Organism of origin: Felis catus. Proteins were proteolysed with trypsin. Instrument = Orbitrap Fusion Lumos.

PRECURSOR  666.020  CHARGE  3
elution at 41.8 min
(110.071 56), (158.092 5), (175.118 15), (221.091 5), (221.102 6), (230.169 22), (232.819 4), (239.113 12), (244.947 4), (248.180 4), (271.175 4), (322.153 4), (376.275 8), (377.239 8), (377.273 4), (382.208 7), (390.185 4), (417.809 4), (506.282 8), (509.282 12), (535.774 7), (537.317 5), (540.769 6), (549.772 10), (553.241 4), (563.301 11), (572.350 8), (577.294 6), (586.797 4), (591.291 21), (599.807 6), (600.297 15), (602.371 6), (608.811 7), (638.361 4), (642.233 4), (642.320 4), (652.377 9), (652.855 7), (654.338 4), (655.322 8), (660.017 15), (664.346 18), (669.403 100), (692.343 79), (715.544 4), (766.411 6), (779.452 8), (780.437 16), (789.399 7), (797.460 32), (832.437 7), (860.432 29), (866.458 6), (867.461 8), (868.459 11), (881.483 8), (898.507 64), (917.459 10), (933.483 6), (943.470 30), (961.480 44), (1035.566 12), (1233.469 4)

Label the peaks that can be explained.
y_1 +R = 175.118 | y_5 = 572.350 | y_6 +P = 669.403 | y_7 +Q = 797.460 | y_8 +T = 898.507 | y_9 +H = 1035.566 | y_12(2+) +PAT = 652.855 | b_1 +(+229.16)-F = 377.239 | b_2 +E = 506.282 | b_3 +G = 563.301 | b_4 +E = 692.343 | b_5 +P = 789.399 | b_6 +A = 860.432 | b_7 +T = 961.480 | b_8(2+) +H = 549.772 | b_9(2+) +T = 600.297 | y_1-17 = 158.092 | y_2-17 = 271.175 | y_6-17 = 652.377 | y_7-17 = 780.437 | y_8-17 = 881.483 | y_9-18(2+) = 509.282 | b_7-18 = 943.470 | b_8-18(2+) = 540.769 | b_9-18(2+) = 591.291 | b_10-18(2+) = 655.322 | a_4 = 664.346 | a_6 = 832.437 | a_7 = 933.483 | parent-18(3+) = 660.017 | TH-18 internal = 221.102 | TH internal = 239.113 | QPGV internal = 382.208 | Imm-H = 110.071 | intact tag = 230.169

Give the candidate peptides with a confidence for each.
(+229.16)-FEGEPATHTQPGVQLR
Confidence in the match: near certain

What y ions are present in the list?
y1, y5, y6, y7, y8, y9 and y12.

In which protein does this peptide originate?
Septin-type G domain-containing protein (SEPTIN6, A0ABI7VUJ0), residues 310 to 325.

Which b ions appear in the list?
b1, b2, b3, b4, b5, b6, b7, b8 and b9.

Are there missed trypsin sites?
Zero.